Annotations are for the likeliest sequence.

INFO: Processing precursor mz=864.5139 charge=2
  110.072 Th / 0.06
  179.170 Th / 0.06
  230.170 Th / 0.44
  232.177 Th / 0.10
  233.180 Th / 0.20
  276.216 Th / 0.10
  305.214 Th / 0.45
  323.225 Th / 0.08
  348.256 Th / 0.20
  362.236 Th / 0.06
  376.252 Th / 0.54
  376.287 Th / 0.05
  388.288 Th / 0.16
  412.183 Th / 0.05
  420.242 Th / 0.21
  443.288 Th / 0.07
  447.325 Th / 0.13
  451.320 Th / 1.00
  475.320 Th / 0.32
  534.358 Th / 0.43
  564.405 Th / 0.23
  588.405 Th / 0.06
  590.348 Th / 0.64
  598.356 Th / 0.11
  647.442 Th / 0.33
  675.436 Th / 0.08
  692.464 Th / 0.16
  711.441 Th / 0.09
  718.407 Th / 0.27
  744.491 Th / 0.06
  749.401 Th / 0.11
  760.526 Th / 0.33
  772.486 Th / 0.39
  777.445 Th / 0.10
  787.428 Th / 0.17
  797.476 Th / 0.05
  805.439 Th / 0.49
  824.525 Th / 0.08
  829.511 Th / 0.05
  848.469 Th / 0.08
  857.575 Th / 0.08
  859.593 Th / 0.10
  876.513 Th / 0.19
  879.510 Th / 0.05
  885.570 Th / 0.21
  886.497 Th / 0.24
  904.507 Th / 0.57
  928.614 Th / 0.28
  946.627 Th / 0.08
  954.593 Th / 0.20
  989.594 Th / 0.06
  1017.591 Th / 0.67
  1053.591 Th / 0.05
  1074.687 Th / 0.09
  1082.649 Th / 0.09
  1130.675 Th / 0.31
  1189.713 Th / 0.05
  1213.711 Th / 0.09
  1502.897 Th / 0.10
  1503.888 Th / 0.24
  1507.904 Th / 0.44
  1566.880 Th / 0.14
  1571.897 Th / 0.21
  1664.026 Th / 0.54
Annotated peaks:
  451.320 y1
  1017.591 b7
  590.348 b3
  904.507 b6
  376.252 b1
  805.439 b5
  305.214 tag ion
  534.358 y2-CH4SO
  760.526 y4-CH4SO
  647.442 y3-CH4SO
  475.320 b2
  1130.675 b8
  718.407 b4
  886.497 b6-H2O
  348.256 a1
  876.513 a6
  787.428 b5-H2O
  447.325 a2
  598.356 y2
  859.593 y5-CH4SO
  777.445 a5
  1074.687 y7-CH4SO
  1213.711 b9-CH4SO
  711.441 y3
  824.525 y4
  946.627 y6-CH4SO
  989.594 a7
  1189.713 y8-CH4SO
Putative peptide: (+304.21)-AVDQSVLLM(+15.99)K(+304.21)
ID confidence: 0.99
Mods: a TMTpro tag on the N-terminus, oxidation on M9 and a TMTpro tag on K10; Elemental formula: C64[13C]14H136N14[15N]4O22S; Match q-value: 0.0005; Precursor neutral mass: 1727.013 Da; Residues whose order the peaks leave open: none

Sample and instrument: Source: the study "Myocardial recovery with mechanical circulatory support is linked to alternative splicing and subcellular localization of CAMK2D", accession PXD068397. The sample was taken from Homo sapiens. Protease for the digest: trypsin. Which instrument? Q Exactive HF-X. Fragment peaks have been charge-reduced to 1+ wherever their charge could be determined.